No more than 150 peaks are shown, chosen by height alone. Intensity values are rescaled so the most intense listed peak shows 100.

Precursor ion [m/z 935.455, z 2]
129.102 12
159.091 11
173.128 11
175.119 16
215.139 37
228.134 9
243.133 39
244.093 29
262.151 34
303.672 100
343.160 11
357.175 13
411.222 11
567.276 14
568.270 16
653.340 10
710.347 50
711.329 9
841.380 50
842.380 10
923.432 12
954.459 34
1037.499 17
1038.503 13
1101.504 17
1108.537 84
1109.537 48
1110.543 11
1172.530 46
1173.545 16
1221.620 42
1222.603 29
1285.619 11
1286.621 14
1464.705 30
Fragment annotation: 175.119 = y1 +R, 262.151 = y2 +S, 710.347 = y6, 841.380 = y7 +M, 954.459 = y8 +L, 1101.504 = y9 +M(ox), 1172.530 = y10 +A, 1285.619 = y11 +I, 243.133 = b2 +EL, 1037.499 = y9-CH4SO, 1108.537 = y10-CH4SO, 1221.620 = y11-CH4SO, 1464.705 = y13-CH4SO, 567.276 = b5-H2O, 568.270 = b5-NH3, 215.139 = a2, 244.093 = internal-NE, 343.160 = internal-VNE, 357.175 = internal-NEI, 842.380 = y7 isotope, 1038.503 = y9-CH4SO isotope, 1109.537 = y10-CH4SO isotope, 1110.543 = y10-CH4SO 2nd isotope, 1286.621 = y11 isotope
Ranking:
* ELVNEIAM(ox)LMGYEVSR, 99%
Modified residues: oxidation on M8
Matched intensity: 75%
Backbone bonds with an ion: 9 of 15
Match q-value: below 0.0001
Protein match: Uracil phosphoribosyltransferase (upp, Q8DST6)
Location: 31-46
Protein's organism: Streptococcus mutans
Residues whose order the peaks leave open: E1-L2, V3-E5, G11-V14

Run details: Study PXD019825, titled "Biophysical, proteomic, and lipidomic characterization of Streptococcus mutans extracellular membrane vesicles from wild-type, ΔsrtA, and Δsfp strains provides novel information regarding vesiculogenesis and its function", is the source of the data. Sample source (organism): Streptococcus mutans serotype C. The digestion used trypsin. The measurements were made on Q Exactive HF.